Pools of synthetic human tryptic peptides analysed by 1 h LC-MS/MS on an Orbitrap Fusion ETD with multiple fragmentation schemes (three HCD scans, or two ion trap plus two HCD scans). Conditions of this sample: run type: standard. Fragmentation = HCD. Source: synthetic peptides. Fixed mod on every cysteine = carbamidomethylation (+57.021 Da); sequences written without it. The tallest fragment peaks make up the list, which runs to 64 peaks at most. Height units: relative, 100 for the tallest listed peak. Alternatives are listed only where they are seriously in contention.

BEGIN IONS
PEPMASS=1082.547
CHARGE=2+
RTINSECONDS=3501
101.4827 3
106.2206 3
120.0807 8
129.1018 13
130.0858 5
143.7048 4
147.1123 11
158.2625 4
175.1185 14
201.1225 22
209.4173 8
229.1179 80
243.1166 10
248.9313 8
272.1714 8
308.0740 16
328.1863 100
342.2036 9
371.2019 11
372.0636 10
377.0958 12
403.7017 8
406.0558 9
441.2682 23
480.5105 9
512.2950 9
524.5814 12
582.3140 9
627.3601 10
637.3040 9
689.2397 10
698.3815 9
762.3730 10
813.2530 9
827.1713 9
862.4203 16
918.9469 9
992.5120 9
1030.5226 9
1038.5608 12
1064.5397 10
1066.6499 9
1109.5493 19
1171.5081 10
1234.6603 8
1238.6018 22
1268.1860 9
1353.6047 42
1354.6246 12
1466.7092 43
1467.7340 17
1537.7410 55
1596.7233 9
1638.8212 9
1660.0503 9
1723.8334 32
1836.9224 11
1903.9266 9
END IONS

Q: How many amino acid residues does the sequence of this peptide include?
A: Peptide length = 18 residues.

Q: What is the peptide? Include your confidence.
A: {"DLVLWALDESFLQRDSEK": "99%"}

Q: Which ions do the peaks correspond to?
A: 328.19 [b3], 229.12 [b2], 1537.74 [y13], 1466.71 [y12], 1353.60 [y11], 1723.83 [y14], 441.27 [b4], 201.12 [a2], 1238.60 [y10], 1109.55 [y9], 862.42 [y14++], 129.10 [y1-H2O], 147.11 [y1], 1836.92 [y15], 627.36 [b5], 762.37 [y6], 698.38 [b6], 918.95 [y15++], 120.08 [immonium F], 130.09 [y1-NH3]

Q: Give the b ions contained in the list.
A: b2, b3, b4, b5 and b6.

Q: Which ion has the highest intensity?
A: m/z 328.1863 corresponds to b3, i.e. the first 3 residues (DLV), charge 1+.

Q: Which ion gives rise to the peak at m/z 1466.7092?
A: You are looking at y12 at m/z 1466.7092, which corresponds to the last 12 residues (LDESFLQRDSEK), charge 1+.